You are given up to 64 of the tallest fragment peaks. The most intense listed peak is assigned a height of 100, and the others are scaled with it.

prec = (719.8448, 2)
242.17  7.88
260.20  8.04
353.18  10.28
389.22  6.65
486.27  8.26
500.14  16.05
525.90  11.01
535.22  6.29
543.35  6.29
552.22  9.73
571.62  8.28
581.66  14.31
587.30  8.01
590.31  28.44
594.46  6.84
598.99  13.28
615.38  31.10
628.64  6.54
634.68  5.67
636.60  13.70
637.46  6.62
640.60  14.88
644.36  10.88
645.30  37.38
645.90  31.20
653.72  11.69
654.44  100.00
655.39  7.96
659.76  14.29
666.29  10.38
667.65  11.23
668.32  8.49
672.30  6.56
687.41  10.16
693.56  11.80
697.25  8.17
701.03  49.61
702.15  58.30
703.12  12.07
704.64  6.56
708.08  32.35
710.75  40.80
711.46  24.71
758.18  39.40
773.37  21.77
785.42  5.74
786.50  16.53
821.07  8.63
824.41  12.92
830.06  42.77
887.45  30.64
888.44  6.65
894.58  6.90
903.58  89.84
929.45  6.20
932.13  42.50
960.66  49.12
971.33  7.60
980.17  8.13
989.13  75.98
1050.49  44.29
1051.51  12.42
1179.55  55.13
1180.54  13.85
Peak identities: 260.20 [y(2) +QL], 389.22 [y(3) +E], 552.22 [y(4) +Y], 666.29 [y(5) +N], 824.41 [y(7) +GT], 486.27 [b(4)], 615.38 [b(5) +E], 672.30 [b(6) +G], 773.37 [b(7) +T], 887.45 [b(8) +N], 1050.49 [b(9) +Y], 525.90 [b(9)(2+)], 1179.55 [b(10) +E], 590.31 [b(10)(2+)], 654.44 [b(11)(2+) +Q], 535.22 [y(4)-NH3], 587.30 [a(5)], 644.36 [a(6)], 710.75 [precursor-H2O(2+)], 888.44 [b(8) 13C], 1051.51 [b(9) 13C], 1180.54 [b(10) 13C]
Peptide call: RIDTEGTNYEQL
Confidence: confident
Modifications: none
Cleavages seen: 8 of 11
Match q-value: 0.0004
Protein match: Pro-epidermal growth factor (EGF, P01133)
Measured neutral mass: 1437.675 Da

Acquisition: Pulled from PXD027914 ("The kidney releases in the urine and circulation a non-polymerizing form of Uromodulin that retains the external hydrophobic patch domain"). The sample was obtained from Homo sapiens. The peptides come from proteins digested with chymotrypsin. The method of fragmentation was CID. Fragment m/z values are accurate only to about 0.5.